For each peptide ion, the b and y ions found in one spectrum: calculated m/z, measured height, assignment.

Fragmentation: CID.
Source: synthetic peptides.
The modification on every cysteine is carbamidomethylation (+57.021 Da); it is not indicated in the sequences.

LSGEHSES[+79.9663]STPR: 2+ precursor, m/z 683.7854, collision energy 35
258.145[300] (b3)
272.172[5000] (y2)
370.664[200] (b7^2)
373.219[1200] (y3)
387.187[800] (b4)
460.251[3301] (y4)
490.695[2200] (y8^2)
497.679[1000] (b9^2)
524.246[3401] (b5)
548.203[300] (b10^2)
583.727[5000] (y10^2)
596.730[400] (b11^2)
611.278[2300] (b6)
627.250[10000] (y5)
740.321[1600] (b7)
756.292[400] (y6)
843.324[2800] (y7)
907.319[700] (b8)
980.383[2500] (y8)
994.351[300] (b9)
1095.399[1600] (b10)
1166.447[200] (y10)
1192.452[200] (b11)

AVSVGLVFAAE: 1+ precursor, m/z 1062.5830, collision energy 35
437.203[208] (y4)
527.319[729] (b6)
536.271[417] (y5)
626.387[2605] (b7)
649.356[208] (y6)
706.377[1146] (y7)
773.456[2605] (b8)
805.445[1042] (y8)
844.493[6147] (b9)
892.477[2396] (y9)
915.530[10000] (b10)

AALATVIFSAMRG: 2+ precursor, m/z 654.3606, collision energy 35
232.140[200] (y2)
256.166[100] (b3)
327.203[100] (b4)
363.181[600] (y3)
428.250[300] (b5)
434.218[800] (y4)
521.250[1300] (y5)
526.781[100] (y10^2)
527.319[1000] (b6)
583.324[400] (y11^2)
616.845[10000] (b12^2)
618.842[700] (y12^2)
640.403[1100] (b7)
668.318[1100] (y6)
781.403[1700] (y7)
787.471[700] (b8)
874.503[500] (b9)
880.471[500] (y8)
945.540[200] (b10)
981.519[500] (y9)
1052.556[200] (y10)
1076.581[400] (b11)

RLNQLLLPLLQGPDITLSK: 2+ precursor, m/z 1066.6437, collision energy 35
347.229[300] (y3)
384.235[200] (b3)
448.277[1100] (y4)
512.294[400] (b4)
531.345[200] (b9^2)
536.306[200] (y10^2)
561.361[1300] (y5)
587.887[200] (b10^2)
625.378[500] (b5)
641.374[200] (y12^2)
676.388[200] (y6)
680.427[300] (b12^2)
697.916[200] (y13^2)
738.462[2600] (b6)
754.458[200] (y14^2)
773.440[1000] (y7)
786.467[200] (b14^2)
811.000[200] (y15^2)
830.462[2200] (y8)
843.009[300] (b15^2)
851.546[10000] (b7)
875.030[100] (y16^2)
893.533[400] (b16^2)
932.051[1600] (y17^2)
948.599[500] (b8)
950.075[400] (b17^2)
958.520[900] (y9)
988.593[300] (y18^2)
993.591[1300] (b18^2)
1071.604[300] (y10)
1174.767[3601] (b10)
1184.688[500] (y11)
1281.741[6699] (y12)
1302.826[3701] (b11)
1359.847[1500] (b12)
1394.825[1500] (y13)
1456.900[200] (b13)
1507.909[700] (y14)
1571.927[2700] (b14)
1620.994[200] (y15)
1685.011[1300] (b15)
1786.058[400] (b16)
1899.143[200] (b17)
1986.175[100] (b18)

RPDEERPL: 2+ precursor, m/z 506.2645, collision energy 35
229.155[2413] (y2)
254.161[6377] (b2)
369.188[7070] (b3)
385.256[2413] (y3)
392.191[7588] (b6^2)
428.214[862] (y7^2)
440.717[2413] (b7^2)
498.231[10000] (b4)
514.298[3794] (y4)
627.273[2413] (b5)
643.341[9136] (y5)
758.368[5171] (y6)
783.374[517] (b6)
855.421[2759] (y7)

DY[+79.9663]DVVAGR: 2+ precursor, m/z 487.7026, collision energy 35
175.119[700] (y1)
201.627[300] (y4^2)
232.140[2400] (y2)
303.178[8901] (y3)
359.064[2800] (b2)
402.246[10000] (y4)
430.189[2700] (y7^2)
474.091[4399] (b3)
501.314[1801] (y5)
573.159[5898] (b4)
616.341[3201] (y6)
672.228[3501] (b5)
743.265[1100] (b6)
800.286[300] (b7)
859.371[1100] (y7)

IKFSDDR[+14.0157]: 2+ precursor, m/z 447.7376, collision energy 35
189.135[400] (y1)
242.186[1801] (b2)
304.162[2900] (y2)
389.255[600] (b3)
391.196[2200] (y6^2)
419.188[200] (y3)
506.221[1300] (y4)
591.314[2100] (b5)
653.289[10000] (y5)
706.341[300] (b6)

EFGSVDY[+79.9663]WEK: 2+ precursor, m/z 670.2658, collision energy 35
276.155[300] (y2)
277.118[400] (b2)
410.649[200] (y5^2)
421.172[200] (b4)
460.184[400] (y6^2)
462.235[1400] (y3)
503.700[700] (y7^2)
520.240[400] (b5)
532.210[2600] (y8^2)
605.744[700] (y9^2)
635.267[400] (b6)
705.264[1899] (y4)
820.291[10000] (y5)
878.297[100] (b7)
919.360[4099] (y6)
1006.392[600] (y7)
1063.413[2200] (y8)
1064.376[600] (b8)
1193.419[400] (b9)

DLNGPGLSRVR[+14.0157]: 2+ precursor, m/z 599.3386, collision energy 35
189.135[600] (y1)
229.118[100] (b2)
288.203[200] (y2)
400.183[700] (b4)
428.262[900] (y8^2)
444.304[100] (y3)
455.741[200] (b9^2)
485.283[800] (y9^2)
497.235[200] (b5)
505.275[400] (b10^2)
531.336[200] (y4)
541.825[10000] (y10^2)
554.257[300] (b6)
644.420[100] (y5)
701.442[100] (y6)
798.494[200] (y7)
855.516[200] (y8)
910.474[300] (b9)
1009.543[700] (b10)